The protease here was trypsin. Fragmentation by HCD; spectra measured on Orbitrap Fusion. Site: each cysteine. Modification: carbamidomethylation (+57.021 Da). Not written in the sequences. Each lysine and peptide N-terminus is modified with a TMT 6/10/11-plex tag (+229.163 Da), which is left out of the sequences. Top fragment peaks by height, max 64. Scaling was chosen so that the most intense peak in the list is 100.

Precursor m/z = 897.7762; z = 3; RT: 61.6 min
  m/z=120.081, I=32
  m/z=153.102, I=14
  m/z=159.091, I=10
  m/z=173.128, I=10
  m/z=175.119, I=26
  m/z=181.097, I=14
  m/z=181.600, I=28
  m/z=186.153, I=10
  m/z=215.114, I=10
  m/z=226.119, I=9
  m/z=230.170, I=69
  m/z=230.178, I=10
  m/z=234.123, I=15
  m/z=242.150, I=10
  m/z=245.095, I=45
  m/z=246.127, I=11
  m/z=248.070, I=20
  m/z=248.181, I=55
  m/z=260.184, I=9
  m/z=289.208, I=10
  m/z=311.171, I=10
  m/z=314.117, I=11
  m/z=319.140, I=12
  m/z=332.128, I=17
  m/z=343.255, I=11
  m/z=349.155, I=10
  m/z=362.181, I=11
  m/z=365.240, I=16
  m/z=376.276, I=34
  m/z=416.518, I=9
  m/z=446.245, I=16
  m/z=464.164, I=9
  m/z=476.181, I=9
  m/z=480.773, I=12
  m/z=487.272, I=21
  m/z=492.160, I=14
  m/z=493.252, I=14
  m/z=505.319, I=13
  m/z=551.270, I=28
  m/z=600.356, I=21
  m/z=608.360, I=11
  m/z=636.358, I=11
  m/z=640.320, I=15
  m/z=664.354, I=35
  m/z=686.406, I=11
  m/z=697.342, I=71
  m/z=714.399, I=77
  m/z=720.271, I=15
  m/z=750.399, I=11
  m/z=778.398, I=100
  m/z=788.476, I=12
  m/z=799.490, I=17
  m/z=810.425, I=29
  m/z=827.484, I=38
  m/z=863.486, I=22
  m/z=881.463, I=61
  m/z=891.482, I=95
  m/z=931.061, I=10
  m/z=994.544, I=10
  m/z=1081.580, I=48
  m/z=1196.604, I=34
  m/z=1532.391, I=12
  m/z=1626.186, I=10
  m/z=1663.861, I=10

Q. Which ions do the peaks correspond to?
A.
| m/z | ion |
|---|---|
| 175.119 | y1 |
| 493.252 | y4 |
| 640.320 | y5 |
| 697.342 | y6 |
| 810.425 | y7 |
| 881.463 | y8 |
| 994.544 | y9 |
| 1081.580 | y10 |
| 1196.604 | y11 |
| 551.270 | b3 |
| 664.354 | b4 |
| 778.398 | b5 |
| 891.482 | b6 |
| 215.114 | y2-17 |
| 362.181 | y3-17 |
| 487.272 | b3-64 |
| 600.356 | b4-64 |
| 714.399 | b5-64 |
| 827.484 | b6-64 |
| 289.208 | a1 |
| 636.358 | a4 |
| 750.399 | a5 |
| 863.486 | a6 |
| 242.150 | internal ALG |
| 245.095 | internal PM[+15.9949] |
| 248.070 | internal SC |
| 314.117 | internal PM[+15.9949]S-18 |
| 319.140 | internal GFN |
| 332.128 | internal PM[+15.9949]S |
| 476.181 | internal SCLD |
| 492.160 | internal PM[+15.9949]SC |
| 720.271 | internal PM[+15.9949]SCLD |
| 120.081 | immonium F |
| 230.170 | tag ion |

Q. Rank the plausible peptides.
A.
1. SM[+15.9949]SINLPM[+15.9949]SCLDSIALGFNFGR (confidence 0.99)

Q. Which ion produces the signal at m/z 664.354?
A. m/z 664.354 corresponds to b4, i.e. the first 4 residues (SMSI), charge 1+.

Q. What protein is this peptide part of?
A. Microtubule-associated protein 2 (Map2, P15146), residues 702 to 723.